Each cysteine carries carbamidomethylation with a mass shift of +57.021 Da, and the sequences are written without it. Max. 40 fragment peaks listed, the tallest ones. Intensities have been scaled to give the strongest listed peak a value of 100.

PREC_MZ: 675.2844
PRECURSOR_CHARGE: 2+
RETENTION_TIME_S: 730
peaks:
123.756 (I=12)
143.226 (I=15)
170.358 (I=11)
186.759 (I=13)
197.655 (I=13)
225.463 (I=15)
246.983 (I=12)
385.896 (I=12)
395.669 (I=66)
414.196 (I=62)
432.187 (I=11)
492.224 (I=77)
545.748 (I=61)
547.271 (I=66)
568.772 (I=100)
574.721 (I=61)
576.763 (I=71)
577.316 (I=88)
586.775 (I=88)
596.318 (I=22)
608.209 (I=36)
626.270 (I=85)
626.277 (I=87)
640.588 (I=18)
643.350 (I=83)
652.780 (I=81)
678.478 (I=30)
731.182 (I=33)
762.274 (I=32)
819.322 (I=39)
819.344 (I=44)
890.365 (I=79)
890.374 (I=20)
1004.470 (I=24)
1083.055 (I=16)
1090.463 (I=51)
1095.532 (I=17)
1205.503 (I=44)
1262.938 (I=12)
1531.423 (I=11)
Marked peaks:
y6	819.32
y7 +A	890.37
y9 +SI	1090.46
y9²⁺	545.75
y10 +D	1205.50
Rank 1: GSDSIAY(+79.97)DKGEK - 90%
Mods: phosphorylation on Y7
Monoisotopic mass: 1348.5548 Da
Mass error: -0.4 ppm
Backbone bonds with an ion: 4 of 11
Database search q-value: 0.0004
Protein: Alpha-adducin (ADD1, P35611)
Residues: 132-143
Taxon: Homo sapiens
Observed mass: 1348.554 Da
Order taken from the database: G1-S2, S4-I5, Y7-K12

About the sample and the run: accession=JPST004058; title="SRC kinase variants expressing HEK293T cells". This one is from Homo sapiens. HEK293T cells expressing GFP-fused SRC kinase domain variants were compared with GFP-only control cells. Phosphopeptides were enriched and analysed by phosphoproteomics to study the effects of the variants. Sample details: strain: HEK293T; material: cell lysate; extract: TiO2 phosphopeptide enrichment. The digest was prepared with trypsin.